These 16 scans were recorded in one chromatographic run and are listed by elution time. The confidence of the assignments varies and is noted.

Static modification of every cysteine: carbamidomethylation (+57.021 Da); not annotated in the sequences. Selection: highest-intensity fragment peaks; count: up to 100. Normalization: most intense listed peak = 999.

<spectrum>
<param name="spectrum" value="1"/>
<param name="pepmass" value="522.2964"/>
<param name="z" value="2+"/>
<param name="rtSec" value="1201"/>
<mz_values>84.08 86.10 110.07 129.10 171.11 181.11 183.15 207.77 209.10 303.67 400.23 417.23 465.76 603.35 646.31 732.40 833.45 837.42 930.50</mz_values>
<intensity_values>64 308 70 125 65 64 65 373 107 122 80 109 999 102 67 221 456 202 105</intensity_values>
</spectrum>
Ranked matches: {"IPTEAQKTR": "85%"}
Annotation:
- Imm-K-NH3, 84.08
- Imm-L/I, 86.10
- a2+, 183.15
- y7++, 417.23
- y8++, 465.76
- y5+, 603.35
- y6+, 732.40
- y7+, 833.45
- y8+, 930.50

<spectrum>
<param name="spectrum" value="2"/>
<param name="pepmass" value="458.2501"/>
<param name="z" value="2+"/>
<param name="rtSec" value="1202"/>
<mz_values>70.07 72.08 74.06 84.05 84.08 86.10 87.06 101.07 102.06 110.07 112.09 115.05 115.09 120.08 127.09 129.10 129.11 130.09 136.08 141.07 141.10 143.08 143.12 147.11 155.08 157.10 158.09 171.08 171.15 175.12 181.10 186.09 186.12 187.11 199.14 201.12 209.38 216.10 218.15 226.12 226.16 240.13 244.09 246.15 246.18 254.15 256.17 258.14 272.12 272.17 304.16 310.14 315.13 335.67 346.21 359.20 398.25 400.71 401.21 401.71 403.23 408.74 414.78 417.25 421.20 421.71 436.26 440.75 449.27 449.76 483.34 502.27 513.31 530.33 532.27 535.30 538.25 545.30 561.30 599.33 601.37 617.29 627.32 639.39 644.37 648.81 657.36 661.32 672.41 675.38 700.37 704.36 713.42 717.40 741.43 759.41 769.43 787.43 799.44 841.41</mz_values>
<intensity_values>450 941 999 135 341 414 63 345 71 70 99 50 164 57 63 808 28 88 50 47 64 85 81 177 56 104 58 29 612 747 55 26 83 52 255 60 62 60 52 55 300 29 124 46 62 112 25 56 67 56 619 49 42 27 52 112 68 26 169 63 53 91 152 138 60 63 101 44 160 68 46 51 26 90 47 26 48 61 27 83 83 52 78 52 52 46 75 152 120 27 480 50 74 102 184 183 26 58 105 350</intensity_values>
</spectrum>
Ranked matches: {"GVDVQAAQK": "90%"}
Annotation:
- Imm-V, 72.08
- Imm-Q-NH3, 84.05
- Imm-K-NH3, 84.08
- Imm-Q, 101.07
- a2+, 129.10
- y1-NH3+, 130.09
- y1+, 147.11
- b2+, 157.10
- y2-NH3+, 258.14
- b3+, 272.12
- y3+, 346.21
- y4+, 417.25
- y5+, 545.30
- y6+, 644.37

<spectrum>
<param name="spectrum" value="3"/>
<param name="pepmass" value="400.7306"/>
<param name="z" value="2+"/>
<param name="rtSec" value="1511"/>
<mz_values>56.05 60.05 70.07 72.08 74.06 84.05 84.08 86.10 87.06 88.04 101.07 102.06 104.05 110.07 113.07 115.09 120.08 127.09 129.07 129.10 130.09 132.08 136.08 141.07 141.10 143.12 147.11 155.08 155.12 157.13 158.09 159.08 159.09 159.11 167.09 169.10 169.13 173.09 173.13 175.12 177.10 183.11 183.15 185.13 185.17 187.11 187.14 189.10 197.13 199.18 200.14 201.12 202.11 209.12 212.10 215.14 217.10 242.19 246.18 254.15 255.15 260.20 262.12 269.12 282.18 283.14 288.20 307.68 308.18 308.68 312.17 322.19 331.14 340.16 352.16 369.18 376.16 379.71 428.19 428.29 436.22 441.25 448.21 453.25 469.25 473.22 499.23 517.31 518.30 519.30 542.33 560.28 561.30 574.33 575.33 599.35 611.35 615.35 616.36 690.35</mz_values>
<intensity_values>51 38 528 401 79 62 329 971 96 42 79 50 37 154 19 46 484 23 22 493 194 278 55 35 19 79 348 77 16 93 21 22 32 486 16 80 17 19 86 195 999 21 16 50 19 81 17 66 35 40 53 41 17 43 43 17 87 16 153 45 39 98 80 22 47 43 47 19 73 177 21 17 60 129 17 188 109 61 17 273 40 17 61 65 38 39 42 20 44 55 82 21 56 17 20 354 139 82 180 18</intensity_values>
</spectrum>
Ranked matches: no reliable match

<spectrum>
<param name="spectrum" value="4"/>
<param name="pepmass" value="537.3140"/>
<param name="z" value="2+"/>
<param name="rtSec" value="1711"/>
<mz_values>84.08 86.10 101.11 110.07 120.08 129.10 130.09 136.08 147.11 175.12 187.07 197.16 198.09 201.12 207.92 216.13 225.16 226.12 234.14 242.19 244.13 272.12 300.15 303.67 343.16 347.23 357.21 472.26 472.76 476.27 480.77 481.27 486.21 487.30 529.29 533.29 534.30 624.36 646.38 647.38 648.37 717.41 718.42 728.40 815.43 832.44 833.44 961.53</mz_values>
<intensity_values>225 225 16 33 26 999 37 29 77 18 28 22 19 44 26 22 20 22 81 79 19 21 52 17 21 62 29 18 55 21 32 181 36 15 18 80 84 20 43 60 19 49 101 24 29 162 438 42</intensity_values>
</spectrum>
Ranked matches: {"DLAKIADVTK": "80%"}
Annotation:
- Imm-K-NH3, 84.08
- Imm-L/I, 86.10
- Imm-K, 101.11
- y1-H2O+, 129.10
- y1-NH3+, 130.09
- y1+, 147.11
- a2+, 201.12
- b3+, 300.15
- y3+, 347.23
- y5+, 533.29
- y6+, 646.38

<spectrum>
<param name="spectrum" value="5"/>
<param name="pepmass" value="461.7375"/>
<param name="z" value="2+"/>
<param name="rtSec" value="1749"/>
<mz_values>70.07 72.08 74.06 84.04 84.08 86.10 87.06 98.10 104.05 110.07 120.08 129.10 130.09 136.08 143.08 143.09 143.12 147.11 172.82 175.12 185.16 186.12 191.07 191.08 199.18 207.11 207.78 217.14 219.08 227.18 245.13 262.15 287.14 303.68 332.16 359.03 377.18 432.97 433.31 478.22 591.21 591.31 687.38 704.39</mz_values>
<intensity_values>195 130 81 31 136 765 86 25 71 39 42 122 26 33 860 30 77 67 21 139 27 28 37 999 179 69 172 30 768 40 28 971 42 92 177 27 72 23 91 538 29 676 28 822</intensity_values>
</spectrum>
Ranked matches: no peptide assigned

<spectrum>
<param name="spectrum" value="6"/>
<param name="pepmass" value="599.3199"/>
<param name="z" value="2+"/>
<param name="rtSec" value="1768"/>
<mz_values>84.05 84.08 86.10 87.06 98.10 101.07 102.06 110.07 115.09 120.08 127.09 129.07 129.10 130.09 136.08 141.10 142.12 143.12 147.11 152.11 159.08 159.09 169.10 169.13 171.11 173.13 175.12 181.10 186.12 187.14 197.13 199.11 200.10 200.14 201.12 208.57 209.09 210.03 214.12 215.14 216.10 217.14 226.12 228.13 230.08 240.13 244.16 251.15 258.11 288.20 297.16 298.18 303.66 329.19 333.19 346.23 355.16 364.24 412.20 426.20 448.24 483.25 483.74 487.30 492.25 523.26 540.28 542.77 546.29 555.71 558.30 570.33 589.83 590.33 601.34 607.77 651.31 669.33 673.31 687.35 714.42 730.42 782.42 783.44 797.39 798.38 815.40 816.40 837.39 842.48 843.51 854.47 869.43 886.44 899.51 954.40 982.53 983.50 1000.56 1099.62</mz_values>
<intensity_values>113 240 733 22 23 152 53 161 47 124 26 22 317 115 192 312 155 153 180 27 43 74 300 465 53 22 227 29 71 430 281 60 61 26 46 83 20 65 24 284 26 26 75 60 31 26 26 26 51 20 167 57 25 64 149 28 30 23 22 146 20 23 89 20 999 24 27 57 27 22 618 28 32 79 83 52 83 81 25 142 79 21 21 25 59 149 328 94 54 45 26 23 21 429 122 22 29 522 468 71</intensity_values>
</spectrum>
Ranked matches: {"ITPAQEPQWK": "99%"}
Annotation:
- Imm-E-H2O, 84.05
- Imm-K-NH3, 84.08
- Imm-L/I, 86.10
- Imm-Q, 101.07
- Imm-E, 102.06
- y1-H2O+, 129.10
- y1-NH3+, 130.09
- int. PA-CO, 141.10
- y1+, 147.11
- Imm-W, 159.09
- int. PA, 169.10
- int. TP-CO, 171.11
- int. TP-H2O, 181.10
- a2+, 187.14
- b2-H2O+, 197.13
- int. TP, 199.11
- int. AQ, 200.10
- b2+, 215.14
- int. PQ, 226.12
- int. QE, 258.11
- int. PAQ, 297.16
- y2+, 333.19
- int. PQW, 412.20
- int. PAQE, 426.20
- y8-H2O++, 483.25
- y8-NH3++, 483.74
- y8++, 492.25
- y9++, 542.77
- y4+, 558.30
- int. PAQEPQ, 651.31
- y5-H2O+, 669.33
- y5+, 687.35
- y6-H2O+, 797.39
- y6-NH3+, 798.38
- y6+, 815.40
- y7+, 886.44
- y8+, 983.50

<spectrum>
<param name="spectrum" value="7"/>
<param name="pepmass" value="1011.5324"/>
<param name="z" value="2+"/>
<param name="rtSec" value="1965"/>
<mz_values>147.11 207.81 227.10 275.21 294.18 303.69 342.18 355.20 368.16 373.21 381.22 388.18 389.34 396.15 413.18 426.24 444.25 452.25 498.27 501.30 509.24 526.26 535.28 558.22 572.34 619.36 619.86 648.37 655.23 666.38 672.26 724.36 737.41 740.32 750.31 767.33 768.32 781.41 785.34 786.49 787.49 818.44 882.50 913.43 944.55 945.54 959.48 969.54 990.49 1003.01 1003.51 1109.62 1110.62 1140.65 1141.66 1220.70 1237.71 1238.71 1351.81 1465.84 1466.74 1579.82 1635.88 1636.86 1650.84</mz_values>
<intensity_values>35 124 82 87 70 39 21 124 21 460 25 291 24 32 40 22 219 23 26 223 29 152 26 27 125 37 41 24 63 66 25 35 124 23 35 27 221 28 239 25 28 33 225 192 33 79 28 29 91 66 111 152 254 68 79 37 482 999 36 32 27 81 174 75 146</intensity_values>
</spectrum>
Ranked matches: unassigned

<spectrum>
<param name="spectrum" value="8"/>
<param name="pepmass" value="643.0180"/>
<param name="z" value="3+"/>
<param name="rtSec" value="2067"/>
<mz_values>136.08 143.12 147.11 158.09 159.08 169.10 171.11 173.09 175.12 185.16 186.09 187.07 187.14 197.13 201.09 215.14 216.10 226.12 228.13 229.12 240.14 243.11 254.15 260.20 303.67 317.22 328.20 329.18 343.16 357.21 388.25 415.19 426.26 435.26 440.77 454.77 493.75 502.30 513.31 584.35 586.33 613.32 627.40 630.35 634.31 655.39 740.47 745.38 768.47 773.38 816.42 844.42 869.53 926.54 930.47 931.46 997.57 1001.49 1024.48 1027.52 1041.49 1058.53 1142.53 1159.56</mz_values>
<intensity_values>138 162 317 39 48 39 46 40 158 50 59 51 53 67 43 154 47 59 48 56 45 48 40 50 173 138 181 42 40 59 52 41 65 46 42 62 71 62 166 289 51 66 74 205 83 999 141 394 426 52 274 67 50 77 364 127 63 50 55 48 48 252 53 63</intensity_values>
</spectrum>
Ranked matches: {"ARKIGEASLAALGAWCPR": "30%"}
Annotation:
- y1-NH3+, 158.09
- y1+, 175.12
- b6++, 328.20
- b9-H2O++, 454.77
- a6+, 627.40
- b6+, 655.39
- b9+, 926.54
- y8+, 930.47
- b10+, 997.57
- y9+, 1001.49

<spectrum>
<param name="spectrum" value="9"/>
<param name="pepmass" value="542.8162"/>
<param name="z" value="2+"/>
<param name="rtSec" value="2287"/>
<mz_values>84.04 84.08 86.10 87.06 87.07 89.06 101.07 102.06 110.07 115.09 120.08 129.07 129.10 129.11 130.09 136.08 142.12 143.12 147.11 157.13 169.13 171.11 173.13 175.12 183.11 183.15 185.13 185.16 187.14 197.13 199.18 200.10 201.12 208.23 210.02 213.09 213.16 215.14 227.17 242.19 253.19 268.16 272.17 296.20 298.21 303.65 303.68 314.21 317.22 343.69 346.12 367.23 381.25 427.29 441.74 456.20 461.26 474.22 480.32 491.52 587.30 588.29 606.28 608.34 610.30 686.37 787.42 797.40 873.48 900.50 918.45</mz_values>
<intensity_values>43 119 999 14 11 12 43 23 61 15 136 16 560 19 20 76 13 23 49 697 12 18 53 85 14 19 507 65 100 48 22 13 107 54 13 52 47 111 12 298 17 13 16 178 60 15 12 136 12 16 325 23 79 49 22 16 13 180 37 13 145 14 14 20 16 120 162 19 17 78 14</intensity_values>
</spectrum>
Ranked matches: unidentified

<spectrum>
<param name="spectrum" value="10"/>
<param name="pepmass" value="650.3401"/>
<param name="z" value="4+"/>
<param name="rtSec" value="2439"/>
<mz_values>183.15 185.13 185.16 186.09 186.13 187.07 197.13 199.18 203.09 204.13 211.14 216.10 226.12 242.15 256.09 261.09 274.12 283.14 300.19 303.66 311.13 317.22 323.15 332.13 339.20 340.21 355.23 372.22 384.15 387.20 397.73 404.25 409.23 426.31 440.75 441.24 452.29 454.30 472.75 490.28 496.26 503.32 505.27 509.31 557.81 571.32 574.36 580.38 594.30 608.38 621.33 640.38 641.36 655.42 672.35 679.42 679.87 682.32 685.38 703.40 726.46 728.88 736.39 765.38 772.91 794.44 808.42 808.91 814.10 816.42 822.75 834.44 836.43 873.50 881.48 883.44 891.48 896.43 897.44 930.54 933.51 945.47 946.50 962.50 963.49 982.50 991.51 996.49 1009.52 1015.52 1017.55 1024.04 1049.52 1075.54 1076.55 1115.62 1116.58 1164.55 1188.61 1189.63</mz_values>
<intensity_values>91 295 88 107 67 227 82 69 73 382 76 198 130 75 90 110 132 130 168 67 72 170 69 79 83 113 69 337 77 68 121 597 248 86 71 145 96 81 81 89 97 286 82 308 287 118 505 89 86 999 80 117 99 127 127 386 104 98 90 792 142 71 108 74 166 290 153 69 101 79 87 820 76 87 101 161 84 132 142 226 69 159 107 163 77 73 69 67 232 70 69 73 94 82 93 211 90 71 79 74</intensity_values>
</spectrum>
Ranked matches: unassigned

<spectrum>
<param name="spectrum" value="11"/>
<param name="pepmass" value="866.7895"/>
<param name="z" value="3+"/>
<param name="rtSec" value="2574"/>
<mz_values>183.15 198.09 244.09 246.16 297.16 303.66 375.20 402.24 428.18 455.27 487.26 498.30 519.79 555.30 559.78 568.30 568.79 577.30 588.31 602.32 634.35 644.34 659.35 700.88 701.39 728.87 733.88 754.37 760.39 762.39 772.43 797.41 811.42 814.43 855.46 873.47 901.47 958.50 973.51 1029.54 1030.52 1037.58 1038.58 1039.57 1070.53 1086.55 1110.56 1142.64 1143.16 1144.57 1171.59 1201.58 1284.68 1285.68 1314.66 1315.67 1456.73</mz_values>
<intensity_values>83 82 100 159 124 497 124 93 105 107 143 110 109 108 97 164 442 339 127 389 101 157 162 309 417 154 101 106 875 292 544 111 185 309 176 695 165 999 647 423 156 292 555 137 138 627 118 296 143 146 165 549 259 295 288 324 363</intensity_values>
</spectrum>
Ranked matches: not identified

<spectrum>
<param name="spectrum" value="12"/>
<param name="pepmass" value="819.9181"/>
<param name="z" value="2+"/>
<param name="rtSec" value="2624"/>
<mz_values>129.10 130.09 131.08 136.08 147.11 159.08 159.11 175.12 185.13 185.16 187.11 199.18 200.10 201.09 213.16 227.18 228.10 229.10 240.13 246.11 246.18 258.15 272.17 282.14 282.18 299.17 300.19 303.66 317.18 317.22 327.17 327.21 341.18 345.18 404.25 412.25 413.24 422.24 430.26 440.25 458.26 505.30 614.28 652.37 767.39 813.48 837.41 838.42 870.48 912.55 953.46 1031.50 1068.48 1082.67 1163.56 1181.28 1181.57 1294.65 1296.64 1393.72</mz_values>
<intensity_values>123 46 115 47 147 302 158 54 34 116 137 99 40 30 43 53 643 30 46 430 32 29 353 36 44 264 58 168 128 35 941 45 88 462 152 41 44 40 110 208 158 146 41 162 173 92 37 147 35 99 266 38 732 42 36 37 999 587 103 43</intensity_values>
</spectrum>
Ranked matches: none found

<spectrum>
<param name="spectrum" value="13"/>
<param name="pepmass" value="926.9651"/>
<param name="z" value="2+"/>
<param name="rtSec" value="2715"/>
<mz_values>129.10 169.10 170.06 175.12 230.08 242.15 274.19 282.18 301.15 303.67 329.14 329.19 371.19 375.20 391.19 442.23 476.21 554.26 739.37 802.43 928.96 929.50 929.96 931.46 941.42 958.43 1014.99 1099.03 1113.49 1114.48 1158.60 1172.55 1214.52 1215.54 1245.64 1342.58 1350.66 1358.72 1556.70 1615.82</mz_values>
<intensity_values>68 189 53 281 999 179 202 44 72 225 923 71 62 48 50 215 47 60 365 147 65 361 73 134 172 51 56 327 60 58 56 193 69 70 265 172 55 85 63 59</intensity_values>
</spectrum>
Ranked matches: none found

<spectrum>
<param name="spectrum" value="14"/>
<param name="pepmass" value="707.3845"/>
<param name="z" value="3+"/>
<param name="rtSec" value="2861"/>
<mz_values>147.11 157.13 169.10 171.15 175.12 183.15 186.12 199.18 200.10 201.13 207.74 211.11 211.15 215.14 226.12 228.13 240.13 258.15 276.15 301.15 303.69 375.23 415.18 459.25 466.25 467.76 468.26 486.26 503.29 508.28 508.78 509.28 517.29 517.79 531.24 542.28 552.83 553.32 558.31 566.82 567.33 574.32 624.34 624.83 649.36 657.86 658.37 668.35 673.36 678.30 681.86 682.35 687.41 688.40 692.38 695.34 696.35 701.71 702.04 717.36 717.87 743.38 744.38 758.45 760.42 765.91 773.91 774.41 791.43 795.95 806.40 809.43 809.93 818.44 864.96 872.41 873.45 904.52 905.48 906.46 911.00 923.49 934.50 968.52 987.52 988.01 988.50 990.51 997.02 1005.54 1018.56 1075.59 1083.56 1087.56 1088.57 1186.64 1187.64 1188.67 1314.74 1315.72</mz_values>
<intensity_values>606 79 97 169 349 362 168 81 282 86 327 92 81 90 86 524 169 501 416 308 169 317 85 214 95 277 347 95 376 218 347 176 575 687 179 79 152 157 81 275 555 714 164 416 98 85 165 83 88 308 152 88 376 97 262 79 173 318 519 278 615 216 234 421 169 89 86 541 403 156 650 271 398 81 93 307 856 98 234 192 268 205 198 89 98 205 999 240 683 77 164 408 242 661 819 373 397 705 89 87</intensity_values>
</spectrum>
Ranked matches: unknown

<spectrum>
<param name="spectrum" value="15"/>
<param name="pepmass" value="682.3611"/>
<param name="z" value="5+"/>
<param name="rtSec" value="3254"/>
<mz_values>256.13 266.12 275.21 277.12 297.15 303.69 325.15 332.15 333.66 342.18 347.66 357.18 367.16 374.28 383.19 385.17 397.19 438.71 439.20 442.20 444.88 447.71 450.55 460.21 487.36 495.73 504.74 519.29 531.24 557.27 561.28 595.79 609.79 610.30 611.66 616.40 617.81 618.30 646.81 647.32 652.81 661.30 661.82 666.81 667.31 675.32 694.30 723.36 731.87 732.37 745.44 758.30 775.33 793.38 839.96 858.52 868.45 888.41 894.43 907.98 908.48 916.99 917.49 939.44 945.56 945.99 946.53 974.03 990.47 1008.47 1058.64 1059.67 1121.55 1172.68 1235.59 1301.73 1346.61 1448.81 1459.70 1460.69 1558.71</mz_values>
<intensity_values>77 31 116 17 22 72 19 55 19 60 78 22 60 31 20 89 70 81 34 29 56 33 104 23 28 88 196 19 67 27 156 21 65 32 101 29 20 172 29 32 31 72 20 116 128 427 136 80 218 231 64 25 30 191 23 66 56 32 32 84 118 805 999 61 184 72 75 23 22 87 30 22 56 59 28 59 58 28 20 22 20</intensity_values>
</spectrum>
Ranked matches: unidentified

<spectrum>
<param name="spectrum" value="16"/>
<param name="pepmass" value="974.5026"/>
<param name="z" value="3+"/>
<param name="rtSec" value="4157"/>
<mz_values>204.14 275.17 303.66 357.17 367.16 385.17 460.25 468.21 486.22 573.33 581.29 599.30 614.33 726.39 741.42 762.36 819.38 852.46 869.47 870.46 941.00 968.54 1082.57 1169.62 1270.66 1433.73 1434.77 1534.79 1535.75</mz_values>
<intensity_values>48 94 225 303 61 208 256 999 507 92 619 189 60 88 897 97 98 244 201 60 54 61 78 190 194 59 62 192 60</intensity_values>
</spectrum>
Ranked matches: unidentified

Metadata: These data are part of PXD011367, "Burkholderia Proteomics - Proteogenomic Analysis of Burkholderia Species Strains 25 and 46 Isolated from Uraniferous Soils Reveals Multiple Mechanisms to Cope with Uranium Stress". Material from Burkholderia sp. H5.7(2011) was analysed. Experimental condition: strain: SRS-46; genome: SAMN08567954; material: cells; treatment: uranyl nitrate; dose: 1000 µM uranium; time: 1 day; medium: 4 M medium with 0.04% yeast extract. Enzyme: trypsin. What were the spectra measured on? Q Exactive.